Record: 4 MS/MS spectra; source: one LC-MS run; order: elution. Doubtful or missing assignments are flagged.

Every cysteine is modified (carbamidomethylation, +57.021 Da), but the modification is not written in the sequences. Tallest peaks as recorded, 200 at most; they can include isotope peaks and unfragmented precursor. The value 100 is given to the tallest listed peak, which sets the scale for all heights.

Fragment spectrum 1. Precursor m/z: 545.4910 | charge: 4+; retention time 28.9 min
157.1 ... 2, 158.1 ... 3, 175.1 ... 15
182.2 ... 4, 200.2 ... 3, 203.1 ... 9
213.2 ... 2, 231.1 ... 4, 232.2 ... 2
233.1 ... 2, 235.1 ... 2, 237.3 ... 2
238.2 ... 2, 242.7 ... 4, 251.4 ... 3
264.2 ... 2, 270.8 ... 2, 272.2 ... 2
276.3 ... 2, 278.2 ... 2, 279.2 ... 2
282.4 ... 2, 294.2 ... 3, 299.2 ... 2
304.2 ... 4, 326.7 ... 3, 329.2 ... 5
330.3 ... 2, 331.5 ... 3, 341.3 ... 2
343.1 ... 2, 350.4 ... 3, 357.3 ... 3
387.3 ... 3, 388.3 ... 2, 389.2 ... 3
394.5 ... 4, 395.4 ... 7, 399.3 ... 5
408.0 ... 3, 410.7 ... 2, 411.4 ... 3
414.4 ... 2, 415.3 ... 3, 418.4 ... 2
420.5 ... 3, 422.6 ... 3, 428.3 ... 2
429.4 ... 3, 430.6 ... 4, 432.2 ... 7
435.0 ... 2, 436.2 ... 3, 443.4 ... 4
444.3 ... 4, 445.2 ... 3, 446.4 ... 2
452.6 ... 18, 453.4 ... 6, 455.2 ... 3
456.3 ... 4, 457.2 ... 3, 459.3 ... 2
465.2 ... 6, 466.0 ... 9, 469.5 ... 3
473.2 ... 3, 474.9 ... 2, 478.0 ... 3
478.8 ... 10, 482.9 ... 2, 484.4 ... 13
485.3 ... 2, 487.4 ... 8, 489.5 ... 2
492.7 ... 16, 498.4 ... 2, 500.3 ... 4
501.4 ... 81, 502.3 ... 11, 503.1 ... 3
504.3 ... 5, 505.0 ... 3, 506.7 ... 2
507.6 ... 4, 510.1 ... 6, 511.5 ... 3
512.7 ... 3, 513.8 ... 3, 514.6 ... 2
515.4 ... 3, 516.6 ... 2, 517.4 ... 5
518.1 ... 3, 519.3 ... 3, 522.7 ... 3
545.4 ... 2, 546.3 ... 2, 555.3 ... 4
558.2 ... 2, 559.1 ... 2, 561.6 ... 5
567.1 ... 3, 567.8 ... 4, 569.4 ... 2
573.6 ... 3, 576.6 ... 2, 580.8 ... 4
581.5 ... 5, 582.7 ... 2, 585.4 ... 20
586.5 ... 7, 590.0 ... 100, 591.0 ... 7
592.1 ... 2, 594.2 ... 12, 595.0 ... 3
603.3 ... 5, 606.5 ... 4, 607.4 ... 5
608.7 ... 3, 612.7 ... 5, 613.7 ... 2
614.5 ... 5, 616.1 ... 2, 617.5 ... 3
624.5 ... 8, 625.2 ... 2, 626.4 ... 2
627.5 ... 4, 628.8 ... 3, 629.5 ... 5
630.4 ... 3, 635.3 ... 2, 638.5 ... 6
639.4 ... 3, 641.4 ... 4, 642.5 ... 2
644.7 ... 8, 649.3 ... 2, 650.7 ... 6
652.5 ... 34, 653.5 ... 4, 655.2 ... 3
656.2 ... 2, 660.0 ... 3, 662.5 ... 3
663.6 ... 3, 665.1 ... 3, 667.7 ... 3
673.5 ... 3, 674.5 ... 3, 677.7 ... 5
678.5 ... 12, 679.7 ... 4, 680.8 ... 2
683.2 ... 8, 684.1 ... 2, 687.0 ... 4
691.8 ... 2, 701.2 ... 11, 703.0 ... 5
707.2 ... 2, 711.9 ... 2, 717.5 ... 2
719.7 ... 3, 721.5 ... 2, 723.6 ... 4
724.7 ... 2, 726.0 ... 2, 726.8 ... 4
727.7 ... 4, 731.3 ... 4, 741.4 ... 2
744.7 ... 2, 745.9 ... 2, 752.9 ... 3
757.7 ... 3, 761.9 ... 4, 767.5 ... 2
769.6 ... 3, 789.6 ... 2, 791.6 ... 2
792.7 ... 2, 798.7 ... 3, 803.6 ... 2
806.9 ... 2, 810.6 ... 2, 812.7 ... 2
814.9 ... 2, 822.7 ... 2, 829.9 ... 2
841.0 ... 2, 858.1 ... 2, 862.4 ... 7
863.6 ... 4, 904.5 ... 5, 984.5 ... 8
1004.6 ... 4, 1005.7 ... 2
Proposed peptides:
1. MVLENFGGDGHARGDSVSHR with a calcium ion in place of two protons (+37.947 Da) (unlocalised), fairly confident
What each peak is:
m/z 590.0: y11++
m/z 501.4: b9++
m/z 585.4: y5
m/z 492.7: y9++
m/z 175.1: y1
m/z 594.2: b17+++
m/z 203.1: a2
m/z 683.2: y6-NH3 or y19+++
m/z 586.5: y5 13C
m/z 231.1: b2
m/z 473.2: b4

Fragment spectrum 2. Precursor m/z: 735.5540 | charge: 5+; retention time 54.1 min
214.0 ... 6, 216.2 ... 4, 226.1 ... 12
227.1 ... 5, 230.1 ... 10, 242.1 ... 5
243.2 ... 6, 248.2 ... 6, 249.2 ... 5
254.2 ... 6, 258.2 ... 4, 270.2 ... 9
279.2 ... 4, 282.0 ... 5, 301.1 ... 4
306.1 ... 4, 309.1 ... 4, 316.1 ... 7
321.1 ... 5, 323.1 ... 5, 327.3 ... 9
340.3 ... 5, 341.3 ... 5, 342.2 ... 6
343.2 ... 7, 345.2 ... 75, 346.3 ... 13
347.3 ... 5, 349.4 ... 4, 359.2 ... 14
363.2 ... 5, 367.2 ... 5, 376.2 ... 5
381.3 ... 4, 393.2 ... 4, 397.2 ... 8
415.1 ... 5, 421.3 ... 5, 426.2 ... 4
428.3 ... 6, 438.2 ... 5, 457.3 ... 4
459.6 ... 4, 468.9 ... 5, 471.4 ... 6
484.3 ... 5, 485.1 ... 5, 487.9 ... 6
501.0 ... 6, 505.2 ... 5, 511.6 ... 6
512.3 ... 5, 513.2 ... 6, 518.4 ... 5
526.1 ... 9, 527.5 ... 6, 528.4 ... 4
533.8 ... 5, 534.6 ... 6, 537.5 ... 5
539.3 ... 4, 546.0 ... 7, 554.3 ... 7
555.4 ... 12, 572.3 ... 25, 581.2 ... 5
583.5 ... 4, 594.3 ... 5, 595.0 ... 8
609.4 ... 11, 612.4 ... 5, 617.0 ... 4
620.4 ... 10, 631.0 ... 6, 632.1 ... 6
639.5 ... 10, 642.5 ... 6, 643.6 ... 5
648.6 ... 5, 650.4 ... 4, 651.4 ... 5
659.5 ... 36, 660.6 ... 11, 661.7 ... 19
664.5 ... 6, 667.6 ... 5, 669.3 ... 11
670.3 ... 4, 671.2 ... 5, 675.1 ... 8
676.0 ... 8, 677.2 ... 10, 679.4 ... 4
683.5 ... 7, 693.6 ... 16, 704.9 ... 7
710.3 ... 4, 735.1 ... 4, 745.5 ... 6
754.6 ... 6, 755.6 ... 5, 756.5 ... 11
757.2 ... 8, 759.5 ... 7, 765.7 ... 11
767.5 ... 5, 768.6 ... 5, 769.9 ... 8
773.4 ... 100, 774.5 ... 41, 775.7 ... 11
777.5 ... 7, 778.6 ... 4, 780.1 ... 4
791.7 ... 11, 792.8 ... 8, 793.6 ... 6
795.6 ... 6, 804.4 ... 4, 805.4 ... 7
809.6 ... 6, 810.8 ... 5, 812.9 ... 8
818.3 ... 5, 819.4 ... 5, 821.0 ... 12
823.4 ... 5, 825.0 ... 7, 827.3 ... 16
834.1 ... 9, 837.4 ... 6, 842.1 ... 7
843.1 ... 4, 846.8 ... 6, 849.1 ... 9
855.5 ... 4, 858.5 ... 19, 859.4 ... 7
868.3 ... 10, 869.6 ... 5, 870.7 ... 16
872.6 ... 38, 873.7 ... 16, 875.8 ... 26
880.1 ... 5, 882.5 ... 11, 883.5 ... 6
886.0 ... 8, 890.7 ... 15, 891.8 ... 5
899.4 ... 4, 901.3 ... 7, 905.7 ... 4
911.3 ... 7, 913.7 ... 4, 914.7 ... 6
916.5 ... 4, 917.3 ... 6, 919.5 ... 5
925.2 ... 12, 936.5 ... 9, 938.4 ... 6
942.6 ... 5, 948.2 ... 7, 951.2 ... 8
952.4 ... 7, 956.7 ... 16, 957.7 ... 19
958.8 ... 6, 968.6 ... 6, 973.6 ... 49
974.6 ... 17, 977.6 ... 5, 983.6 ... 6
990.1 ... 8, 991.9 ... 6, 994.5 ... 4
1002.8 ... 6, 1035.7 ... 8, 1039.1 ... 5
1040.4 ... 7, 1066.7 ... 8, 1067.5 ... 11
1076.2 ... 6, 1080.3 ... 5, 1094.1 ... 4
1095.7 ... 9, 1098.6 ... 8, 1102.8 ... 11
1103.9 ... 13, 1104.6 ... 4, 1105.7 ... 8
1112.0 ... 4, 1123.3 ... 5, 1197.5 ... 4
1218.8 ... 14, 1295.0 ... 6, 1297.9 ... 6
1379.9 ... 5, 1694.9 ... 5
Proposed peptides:
1. DNENVVNEYSSHLEKHQLYIHETVNSNIPTK and a sodium ion in place of a proton (+21.982 Da), position not fixed by the fragments, fairly confident
What each peak is:
m/z 773.4: y7
m/z 345.2: y3
m/z 973.6: y9
m/z 774.5: y7 13C
m/z 872.6: y8
m/z 659.5: y6
m/z 572.3: b5 or y5
m/z 974.6: y9 13C
m/z 873.7: y8 13C
m/z 890.7: b15++
m/z 359.2: b3
m/z 555.4: y5-NH3
m/z 660.6: y6 13C
m/z 620.4: y11++
m/z 230.1: b2
m/z 327.3: y3-H2O or b6-H2O++
m/z 936.5: b8
m/z 248.2: y2

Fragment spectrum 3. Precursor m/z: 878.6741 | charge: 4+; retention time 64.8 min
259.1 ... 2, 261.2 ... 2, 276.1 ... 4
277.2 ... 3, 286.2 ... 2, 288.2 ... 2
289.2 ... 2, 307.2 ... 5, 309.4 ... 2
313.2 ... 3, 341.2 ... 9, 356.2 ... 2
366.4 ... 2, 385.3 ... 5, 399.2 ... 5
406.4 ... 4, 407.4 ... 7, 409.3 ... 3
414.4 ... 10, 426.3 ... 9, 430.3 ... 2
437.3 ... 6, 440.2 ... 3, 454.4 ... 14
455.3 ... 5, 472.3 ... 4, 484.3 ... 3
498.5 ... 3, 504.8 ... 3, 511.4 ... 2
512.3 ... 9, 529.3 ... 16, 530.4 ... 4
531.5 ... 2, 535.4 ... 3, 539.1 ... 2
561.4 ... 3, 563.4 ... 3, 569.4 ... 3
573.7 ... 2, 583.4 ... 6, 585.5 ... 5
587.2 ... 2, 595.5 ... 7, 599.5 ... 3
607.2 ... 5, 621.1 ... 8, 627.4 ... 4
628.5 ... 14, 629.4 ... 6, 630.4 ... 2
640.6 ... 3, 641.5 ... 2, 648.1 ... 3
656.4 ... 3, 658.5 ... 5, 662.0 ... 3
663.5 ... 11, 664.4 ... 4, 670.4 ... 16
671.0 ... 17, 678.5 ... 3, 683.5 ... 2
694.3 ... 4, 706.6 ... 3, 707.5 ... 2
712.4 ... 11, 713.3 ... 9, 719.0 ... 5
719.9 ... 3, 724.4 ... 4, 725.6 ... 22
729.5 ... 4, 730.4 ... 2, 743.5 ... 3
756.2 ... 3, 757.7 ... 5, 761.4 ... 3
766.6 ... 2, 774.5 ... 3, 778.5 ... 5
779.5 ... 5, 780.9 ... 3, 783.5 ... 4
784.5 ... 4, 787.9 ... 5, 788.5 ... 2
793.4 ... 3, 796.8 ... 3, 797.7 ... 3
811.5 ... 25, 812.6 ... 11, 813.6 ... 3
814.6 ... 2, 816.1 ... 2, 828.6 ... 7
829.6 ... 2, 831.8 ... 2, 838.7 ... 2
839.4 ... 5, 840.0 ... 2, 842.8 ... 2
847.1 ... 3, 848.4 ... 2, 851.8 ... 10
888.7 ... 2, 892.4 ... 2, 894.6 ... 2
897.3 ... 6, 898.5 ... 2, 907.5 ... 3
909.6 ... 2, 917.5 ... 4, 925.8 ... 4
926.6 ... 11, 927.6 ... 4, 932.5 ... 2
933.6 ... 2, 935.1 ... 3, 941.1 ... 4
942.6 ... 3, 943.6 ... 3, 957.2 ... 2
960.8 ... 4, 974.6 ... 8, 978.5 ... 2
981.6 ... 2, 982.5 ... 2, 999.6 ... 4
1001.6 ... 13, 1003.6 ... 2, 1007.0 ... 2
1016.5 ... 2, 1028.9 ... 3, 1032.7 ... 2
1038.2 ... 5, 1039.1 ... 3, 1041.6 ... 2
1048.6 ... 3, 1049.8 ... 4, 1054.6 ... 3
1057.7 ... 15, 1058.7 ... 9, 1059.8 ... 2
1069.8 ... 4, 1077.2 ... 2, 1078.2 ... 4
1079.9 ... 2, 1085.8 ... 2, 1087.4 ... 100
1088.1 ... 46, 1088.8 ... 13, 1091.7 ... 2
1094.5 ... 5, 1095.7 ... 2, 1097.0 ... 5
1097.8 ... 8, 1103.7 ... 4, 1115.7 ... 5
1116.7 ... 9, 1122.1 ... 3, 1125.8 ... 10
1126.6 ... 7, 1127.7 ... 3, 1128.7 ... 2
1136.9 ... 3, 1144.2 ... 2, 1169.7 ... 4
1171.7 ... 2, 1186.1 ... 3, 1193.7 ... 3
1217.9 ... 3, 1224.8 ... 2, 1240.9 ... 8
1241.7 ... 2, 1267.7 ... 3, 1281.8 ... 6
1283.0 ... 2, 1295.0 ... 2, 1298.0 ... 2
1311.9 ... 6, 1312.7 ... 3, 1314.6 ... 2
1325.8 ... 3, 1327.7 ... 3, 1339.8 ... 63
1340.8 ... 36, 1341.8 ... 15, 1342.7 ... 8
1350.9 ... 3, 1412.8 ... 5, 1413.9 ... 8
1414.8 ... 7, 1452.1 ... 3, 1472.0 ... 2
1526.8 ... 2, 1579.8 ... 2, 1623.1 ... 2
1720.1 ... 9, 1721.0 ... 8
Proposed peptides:
1. SHCIAE[Methyl]VDKDAVPENLPPLTADFAEDKEVCK, leaning
2. SHCIAEVD[Methyl]KDAVPENLPPLTADFAEDKEVCK, doubtful
The fragments leave the site open.
What each peak is under the best match:
m/z 1087.4: y19++
m/z 1339.8: b12
m/z 1340.8: b12 13C
m/z 811.5: b7
m/z 670.4: b12++
m/z 454.4: y7++
m/z 926.6: b8
m/z 712.4: b6
m/z 812.6: b7 13C
m/z 663.5: y5
m/z 1125.8: y9
m/z 1720.1: y15
m/z 1721.0: y15 13C
m/z 1126.6: y9 13C
m/z 778.5: y6
m/z 307.2: y2
m/z 385.3: b3
m/z 1412.8: y12
m/z 1169.7: b10
m/z 927.6: b8 13C
m/z 664.4: y5 13C
m/z 569.4: b5
m/z 907.5: y7
m/z 1054.6: b9
m/z 535.4: y4
m/z 978.5: y8

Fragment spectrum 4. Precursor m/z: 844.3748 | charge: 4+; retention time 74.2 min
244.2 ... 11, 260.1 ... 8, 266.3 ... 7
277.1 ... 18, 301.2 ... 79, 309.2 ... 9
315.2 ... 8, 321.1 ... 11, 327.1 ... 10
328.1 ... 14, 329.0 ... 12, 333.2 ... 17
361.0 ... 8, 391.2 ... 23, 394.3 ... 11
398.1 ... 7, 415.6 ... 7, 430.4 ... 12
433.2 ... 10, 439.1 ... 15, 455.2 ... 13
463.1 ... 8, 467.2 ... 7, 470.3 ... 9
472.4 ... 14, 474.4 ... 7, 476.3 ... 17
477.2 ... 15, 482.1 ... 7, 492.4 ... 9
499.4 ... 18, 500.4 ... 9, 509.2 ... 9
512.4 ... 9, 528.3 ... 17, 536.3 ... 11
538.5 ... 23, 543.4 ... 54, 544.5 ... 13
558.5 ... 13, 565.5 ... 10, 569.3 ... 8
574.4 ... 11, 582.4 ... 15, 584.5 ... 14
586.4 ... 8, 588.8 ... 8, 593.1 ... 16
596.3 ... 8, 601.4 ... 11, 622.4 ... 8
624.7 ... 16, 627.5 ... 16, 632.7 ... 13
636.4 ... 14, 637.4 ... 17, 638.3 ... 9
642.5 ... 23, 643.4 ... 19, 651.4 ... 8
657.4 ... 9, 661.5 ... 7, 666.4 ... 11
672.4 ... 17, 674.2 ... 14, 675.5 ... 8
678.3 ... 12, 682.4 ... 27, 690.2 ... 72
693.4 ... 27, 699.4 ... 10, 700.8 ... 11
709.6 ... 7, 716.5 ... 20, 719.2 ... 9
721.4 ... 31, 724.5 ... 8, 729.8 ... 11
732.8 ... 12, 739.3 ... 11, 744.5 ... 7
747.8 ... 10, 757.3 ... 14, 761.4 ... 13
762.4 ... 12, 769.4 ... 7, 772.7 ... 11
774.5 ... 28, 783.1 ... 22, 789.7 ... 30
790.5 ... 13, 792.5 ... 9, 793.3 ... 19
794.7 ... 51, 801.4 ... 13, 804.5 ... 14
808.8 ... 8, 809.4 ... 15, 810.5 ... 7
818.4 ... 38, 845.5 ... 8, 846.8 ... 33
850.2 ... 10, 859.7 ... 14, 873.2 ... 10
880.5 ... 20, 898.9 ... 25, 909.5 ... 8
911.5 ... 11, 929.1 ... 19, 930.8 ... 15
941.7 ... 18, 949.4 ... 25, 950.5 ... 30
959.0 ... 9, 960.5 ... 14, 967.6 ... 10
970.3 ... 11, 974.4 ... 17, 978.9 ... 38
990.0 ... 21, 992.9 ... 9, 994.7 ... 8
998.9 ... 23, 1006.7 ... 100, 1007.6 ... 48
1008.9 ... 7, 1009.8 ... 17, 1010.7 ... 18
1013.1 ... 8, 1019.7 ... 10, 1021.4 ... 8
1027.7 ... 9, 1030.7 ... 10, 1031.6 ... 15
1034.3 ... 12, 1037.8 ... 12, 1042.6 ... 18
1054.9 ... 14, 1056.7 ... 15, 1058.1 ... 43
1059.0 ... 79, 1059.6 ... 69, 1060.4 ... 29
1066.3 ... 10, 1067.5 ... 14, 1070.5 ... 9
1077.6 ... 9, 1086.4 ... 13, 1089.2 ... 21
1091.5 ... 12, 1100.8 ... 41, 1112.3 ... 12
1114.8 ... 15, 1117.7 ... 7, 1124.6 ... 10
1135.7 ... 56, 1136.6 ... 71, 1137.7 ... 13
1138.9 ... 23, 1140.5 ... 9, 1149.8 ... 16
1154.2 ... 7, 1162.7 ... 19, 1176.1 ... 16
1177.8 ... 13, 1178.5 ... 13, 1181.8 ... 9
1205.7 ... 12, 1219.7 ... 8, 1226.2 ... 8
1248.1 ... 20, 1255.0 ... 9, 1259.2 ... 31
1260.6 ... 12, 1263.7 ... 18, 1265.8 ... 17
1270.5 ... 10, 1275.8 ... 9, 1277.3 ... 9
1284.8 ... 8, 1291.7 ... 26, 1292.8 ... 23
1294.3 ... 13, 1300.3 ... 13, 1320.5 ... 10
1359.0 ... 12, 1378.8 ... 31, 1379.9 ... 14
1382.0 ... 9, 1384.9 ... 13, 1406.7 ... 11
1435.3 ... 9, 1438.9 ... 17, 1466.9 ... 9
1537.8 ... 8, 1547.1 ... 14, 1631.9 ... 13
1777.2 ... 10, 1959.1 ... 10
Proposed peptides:
1. TVM[Oxidation]ENFVAFVDKCCAADDKEGCFVLEGPK plus a sodium ion in place of a proton (+21.982 Da), site not determined, fairly confident
What each peak is:
m/z 1006.7: y9
m/z 1059.0: y27+++
m/z 301.2: y3
m/z 690.2: y12++
m/z 1135.7: y10
m/z 543.4: y5
m/z 1007.6: y9 13C
m/z 818.4: y15++
m/z 978.9: y17++
m/z 1378.8: y12
m/z 1291.7: b11
m/z 1292.8: b11 13C
m/z 642.5: y6
m/z 783.1: y14++
m/z 941.7: b16++
m/z 1042.6: y18++
m/z 1263.7: y11
m/z 499.4: b4
m/z 1438.9: y25++
m/z 1149.8: y20++
m/z 1056.7: b18++
m/z 1379.9: y12 13C
m/z 544.5: y5 13C
m/z 430.4: y4
m/z 1077.6: b9
m/z 1382.0: y24++
m/z 1537.8: b26++
m/z 1284.8: b22-H2O++
m/z 596.3: b5-NH3
m/z 1117.7: y10-H2O

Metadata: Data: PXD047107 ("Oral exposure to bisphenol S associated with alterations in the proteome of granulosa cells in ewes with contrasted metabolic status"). Sample species: Ovis aries. The study examines how chronic oral bisphenol S exposure (0 or 50 µg/kg/day) affects the granulosa cell proteome of ewes on restricted or well-fed diets, in a 2x2 design with 4 pooled biological replicates per group. Sample conditions: strain: Ile-de-France; material: granulosa cells from preovulatory follicles; fraction: gel band 2. The proteins underwent trypsin digestion. Source instrument: LTQ Orbitrap Velos. MS2 resolution: low (0.5 m/z tolerance).